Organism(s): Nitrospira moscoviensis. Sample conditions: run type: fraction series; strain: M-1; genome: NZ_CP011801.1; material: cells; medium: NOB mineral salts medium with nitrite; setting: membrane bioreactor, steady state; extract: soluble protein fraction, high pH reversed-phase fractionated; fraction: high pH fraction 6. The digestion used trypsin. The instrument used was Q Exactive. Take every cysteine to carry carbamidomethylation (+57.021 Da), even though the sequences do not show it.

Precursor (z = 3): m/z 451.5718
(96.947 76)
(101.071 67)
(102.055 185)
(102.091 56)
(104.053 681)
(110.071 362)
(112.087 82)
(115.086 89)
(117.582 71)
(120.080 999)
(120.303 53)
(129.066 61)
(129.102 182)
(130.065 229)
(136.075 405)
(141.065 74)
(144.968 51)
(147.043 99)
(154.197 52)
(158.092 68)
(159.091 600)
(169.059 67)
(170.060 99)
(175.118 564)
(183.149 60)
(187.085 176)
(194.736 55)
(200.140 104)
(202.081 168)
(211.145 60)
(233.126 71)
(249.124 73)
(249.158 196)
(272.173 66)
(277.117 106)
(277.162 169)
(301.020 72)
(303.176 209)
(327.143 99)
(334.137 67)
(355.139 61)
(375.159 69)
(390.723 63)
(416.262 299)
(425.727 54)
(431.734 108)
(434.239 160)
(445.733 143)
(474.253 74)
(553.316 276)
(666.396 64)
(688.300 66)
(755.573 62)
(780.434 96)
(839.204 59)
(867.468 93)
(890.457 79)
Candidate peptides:
#1 EGWLSNLHLGAR [99%]
Calculated monoisotopic mass: 1351.6997 Da
Share of listed intensity explained: 39%
Bonds covered: 7 of 11
From protein: Probable DNA ligase (lig, A0A0K2GHU0)
Measured neutral mass: 1351.694 Da
Annotated peaks:
* 159.091 = W immonium
* 175.118 = y1
* 110.071 = H immonium
* 416.262 = y4
* 553.316 = y5
* 303.176 = y3
* 102.055 = a1
* 277.162 = y5 2+
* 434.239 = y8 2+
* 780.434 = y7
* 867.468 = y8
* 112.087 = R-NH3 immonium
* 158.092 = y1-NH3
* 169.059 = b2-H2O
* 666.396 = y6
* 390.723 = y7 2+
* 355.139 = b3-H2O
* 425.727 = y8-NH3 2+